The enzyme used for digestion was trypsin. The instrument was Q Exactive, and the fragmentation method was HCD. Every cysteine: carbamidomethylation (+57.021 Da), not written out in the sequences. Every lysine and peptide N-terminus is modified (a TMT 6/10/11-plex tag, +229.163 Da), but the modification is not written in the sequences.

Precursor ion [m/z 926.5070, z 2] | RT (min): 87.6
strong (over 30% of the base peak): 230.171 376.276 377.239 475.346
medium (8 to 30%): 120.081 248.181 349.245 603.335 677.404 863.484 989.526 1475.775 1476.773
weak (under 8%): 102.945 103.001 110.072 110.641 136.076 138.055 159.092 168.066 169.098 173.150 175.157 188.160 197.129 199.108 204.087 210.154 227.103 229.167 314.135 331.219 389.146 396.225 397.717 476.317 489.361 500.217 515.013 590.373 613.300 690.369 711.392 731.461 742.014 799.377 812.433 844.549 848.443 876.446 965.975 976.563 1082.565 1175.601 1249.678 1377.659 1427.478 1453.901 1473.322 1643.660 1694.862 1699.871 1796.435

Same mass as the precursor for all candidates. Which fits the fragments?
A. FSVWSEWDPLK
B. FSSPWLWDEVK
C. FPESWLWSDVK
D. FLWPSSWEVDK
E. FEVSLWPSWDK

FPESWLWSDVK, candidate C. The number of matched b and y ions is 4 for A, 5 for B, 15 for C, 4 for D and 3 for E.

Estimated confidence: 0.99
Matched peaks:
mz,ion
230.171,whole tag
377.239,b1
475.346,y2
376.276,y1
349.245,a1
1476.773,y10 isotope
863.484,y5
677.404,y4
1475.775,y10
120.081,imm. F
603.335,b3
989.526,b6
1377.659,b9
314.135,int PES
227.103,int PE
690.369,b4
976.563,y6
159.092,imm. W
876.446,b5
590.373,y3
1175.601,b7
199.108,int PE-CO
1249.678,y8
613.300,int PESWL
389.146,int WSD
799.377,int PESWLW
500.217,int PESW